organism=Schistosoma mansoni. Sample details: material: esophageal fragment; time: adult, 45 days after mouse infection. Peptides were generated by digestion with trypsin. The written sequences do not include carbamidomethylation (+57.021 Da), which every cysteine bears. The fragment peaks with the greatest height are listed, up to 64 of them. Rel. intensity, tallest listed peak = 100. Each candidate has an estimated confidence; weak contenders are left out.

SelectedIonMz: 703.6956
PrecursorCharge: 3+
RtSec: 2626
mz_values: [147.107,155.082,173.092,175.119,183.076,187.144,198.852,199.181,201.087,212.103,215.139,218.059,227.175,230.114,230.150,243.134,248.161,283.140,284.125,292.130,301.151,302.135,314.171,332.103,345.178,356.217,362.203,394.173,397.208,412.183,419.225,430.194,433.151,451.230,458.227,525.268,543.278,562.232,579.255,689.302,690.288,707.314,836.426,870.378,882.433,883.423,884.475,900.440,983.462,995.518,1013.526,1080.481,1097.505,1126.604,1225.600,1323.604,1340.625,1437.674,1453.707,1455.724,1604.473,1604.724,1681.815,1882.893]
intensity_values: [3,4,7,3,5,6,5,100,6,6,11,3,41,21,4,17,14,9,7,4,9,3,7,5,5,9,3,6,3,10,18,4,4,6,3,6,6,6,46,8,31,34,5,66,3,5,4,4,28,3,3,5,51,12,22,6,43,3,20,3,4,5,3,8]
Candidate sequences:
#1 ILEATQLDKNLYQCGNTK (99%)
Chemical formula: C90H149N25O31S | Calculated monoisotopic mass: 2108.0572 Da | Backbone bonds with an ion: 13 of 17 | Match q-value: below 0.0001 | Order taken from the database: A4-Q6, T17-K18
Interpreted peaks: y(3)-NH3++ = 173.092, int. EA-H2O = 183.076, a(2) = 199.181, int. EA = 201.087, int. TQ-H2O = 212.103, int. LE-CO = 215.139, int. CG = 218.059, b(2) = 227.175, int. TQ = 230.114, y(2)-H2O = 230.150, int. LE = 243.134, y(2) = 248.161, int. ATQ-H2O = 283.140, int. EAT-H2O = 284.125, int. YQ = 292.130, int. ATQ = 301.151, int. EAT = 302.135, int. LEA = 314.171, int. CGN = 332.103, y(3)-NH3 = 345.178, b(3) = 356.217, y(3) = 362.203, y(4) = 419.225, int. EATQ = 430.194, int. CGNT = 433.151, int. TQLD = 458.227, y(5)-NH3 = 562.232, y(5) = 579.255, y(6)-H2O = 689.302, y(6)-NH3 = 690.288, y(6) = 707.314, y(7) = 870.378, b(8) = 884.475, y(8) = 983.462, y(9)-NH3 = 1080.481, y(9) = 1097.505, b(10) = 1126.604, y(10) = 1225.600, y(11)-NH3 = 1323.604, y(11) = 1340.625, y(12) = 1453.707, y(16) = 1882.893